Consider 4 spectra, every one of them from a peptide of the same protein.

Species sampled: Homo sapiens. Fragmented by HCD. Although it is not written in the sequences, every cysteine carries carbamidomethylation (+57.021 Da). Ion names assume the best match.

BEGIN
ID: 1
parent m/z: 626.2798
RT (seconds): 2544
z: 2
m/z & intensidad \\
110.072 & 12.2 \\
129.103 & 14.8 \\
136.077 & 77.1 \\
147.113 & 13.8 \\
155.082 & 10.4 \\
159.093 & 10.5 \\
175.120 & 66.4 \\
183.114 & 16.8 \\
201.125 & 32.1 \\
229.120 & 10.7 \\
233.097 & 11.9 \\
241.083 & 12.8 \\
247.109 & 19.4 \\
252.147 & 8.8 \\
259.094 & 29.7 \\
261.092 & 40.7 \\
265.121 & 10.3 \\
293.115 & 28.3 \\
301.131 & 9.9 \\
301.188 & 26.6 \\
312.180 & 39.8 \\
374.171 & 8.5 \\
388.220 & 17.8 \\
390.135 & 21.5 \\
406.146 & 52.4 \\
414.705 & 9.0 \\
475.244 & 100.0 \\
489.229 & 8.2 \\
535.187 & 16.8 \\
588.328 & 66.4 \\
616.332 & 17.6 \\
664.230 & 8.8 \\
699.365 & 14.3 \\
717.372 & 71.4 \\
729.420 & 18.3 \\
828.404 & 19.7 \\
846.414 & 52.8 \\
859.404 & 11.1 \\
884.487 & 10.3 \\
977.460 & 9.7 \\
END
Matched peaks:
175.12 → y1
312.18 → y2
475.24 → y3
588.33 → y4
717.37 → y5
846.41 → y6
977.46 → y7
489.23 → y7^2
406.15 → b3
535.19 → b4
664.23 → b5
699.37 → y5-18
828.40 → y6-18
414.71 → y6-18^2
247.11 → a2
233.10 → internal-ME-28
241.08 → internal-EE-18
259.09 → internal-EE
261.09 → internal-ME
301.13 → internal-YH
390.14 → internal-MEE
110.07 → imm(H)
136.08 → imm(Y)
Peptide candidates:
1) [Gln->pyro-Glu]-QYMEEIYHR (secure)

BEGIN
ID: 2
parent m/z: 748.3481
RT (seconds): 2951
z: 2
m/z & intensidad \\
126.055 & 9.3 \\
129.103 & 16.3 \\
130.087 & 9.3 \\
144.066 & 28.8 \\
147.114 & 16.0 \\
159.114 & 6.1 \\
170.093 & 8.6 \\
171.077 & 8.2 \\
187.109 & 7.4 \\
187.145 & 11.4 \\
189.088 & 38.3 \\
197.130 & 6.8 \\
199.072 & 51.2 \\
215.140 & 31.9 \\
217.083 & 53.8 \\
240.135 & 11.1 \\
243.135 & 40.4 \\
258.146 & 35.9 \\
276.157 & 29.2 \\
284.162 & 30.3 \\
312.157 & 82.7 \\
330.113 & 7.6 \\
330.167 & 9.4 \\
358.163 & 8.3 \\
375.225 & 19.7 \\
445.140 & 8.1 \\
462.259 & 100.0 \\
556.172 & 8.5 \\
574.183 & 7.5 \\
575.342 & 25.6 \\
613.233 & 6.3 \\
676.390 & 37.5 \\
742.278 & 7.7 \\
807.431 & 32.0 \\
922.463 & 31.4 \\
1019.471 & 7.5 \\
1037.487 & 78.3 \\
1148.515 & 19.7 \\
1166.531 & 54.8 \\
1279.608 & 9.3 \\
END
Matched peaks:
147.11 → y1
276.16 → y2
375.23 → y3
462.26 → y4
575.34 → y5
676.39 → y6
807.43 → y7
922.46 → y8
1037.49 → y9
1166.53 → y10
1279.61 → y11
217.08 → b2
330.17 → b3
129.10 → y1-18
130.09 → y1-17
258.15 → y2-18
1019.47 → y9-18
1148.52 → y10-18
199.07 → b2-18
312.16 → b3-18
189.09 → a2
159.11 → internal-SV-28
187.11 → internal-SV
187.15 → internal-TL-28
197.13 → internal-TL-18
215.14 → internal-TL
243.14 → internal-LE
358.16 → internal-LED
Peptide candidates:
1) DTLEDDMTISVEK (secure)

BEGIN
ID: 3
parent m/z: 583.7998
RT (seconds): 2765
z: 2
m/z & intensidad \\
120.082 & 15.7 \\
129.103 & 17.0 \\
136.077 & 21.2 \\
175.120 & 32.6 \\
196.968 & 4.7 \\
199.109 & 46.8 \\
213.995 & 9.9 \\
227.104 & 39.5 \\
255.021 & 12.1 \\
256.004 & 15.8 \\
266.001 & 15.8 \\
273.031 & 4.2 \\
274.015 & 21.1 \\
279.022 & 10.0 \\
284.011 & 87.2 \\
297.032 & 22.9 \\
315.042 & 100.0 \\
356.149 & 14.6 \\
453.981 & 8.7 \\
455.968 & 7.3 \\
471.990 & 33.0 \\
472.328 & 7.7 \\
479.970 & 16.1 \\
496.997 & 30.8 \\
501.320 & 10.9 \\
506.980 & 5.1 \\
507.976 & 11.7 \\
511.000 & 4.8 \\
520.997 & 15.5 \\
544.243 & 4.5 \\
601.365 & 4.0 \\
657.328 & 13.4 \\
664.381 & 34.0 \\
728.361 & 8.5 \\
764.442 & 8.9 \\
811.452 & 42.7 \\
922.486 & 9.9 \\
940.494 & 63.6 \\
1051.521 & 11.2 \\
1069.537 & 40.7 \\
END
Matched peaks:
175.12 → y1
501.32 → y4
664.38 → y5
811.45 → y6
940.49 → y7
1069.54 → y8
227.10 → b2
356.15 → b3
922.49 → y7-18
1051.52 → y8-18
199.11 → a2
120.08 → imm(F)
136.08 → imm(Y)
Peptide candidates:
1) PEEFYNLVR (secure)

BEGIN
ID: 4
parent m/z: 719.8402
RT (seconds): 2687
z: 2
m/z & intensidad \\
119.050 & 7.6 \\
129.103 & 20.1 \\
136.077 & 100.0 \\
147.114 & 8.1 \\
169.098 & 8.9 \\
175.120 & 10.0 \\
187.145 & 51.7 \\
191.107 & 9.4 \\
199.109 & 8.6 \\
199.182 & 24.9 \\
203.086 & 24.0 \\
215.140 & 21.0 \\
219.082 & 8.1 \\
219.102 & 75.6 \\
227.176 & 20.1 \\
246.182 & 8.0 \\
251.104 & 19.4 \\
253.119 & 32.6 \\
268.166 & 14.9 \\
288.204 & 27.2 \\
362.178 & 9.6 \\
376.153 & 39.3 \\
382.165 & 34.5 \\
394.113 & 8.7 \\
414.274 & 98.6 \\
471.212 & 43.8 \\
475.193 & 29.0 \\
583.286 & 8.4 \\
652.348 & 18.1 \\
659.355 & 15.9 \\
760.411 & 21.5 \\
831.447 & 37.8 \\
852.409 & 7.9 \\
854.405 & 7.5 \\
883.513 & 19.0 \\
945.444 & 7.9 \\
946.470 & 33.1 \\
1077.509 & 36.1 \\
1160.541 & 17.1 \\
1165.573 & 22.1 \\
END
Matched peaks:
147.11 → y1
246.18 → y2
414.27 → y4
659.36 → y6
760.41 → y7
831.45 → y8
946.47 → y9
1077.51 → y10
215.14 → b2
362.18 → b3
129.10 → y1-18
187.15 → a2
268.17 → internal-PAV
394.11 → internal-M[Oxidation]MD
Peptide candidates:
1) TLM[Oxidation]MDATNMPAVK (secure)

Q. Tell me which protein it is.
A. Squalene synthase (FDFT1, P37268).

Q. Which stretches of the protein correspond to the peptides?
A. PEEFYNLVR (10-18), DTLEDDMTISVEK (80-92), TLMMDATNMPAVK (323-335), QYMEEIYHR (340-348).

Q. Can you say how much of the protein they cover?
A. Sequence coverage: 44/417 residues, 11%.